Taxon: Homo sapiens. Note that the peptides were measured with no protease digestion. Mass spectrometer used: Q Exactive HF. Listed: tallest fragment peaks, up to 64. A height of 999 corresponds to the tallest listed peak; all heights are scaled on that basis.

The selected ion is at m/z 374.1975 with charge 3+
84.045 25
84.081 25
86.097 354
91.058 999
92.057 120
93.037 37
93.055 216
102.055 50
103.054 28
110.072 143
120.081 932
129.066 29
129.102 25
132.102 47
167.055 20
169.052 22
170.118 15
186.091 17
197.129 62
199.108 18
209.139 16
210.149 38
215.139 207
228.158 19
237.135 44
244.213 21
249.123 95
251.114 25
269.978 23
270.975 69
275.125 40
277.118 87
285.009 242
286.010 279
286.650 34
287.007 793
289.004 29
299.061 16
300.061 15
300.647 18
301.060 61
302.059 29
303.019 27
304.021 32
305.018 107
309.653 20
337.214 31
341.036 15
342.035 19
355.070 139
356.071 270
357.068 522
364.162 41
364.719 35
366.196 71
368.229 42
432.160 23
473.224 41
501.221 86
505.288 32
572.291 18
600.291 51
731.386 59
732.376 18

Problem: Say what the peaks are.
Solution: {"y1": 132.102, "y3": 368.229, "y4": 505.288, "y6": 731.386, "y6++": 366.196, "b2": 277.118, "a2": 249.123, "PEH internal": 364.162, "PEHH internal": 501.221, "PEHHV internal": 600.291, "imm. E-H2O": 84.045, "imm. L/I": 86.097, "imm. E": 102.055, "imm. H": 110.072, "imm. F": 120.081}

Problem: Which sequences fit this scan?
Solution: FEIPEHHVI [very high]

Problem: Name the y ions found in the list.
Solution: y1, y3, y4 and y6.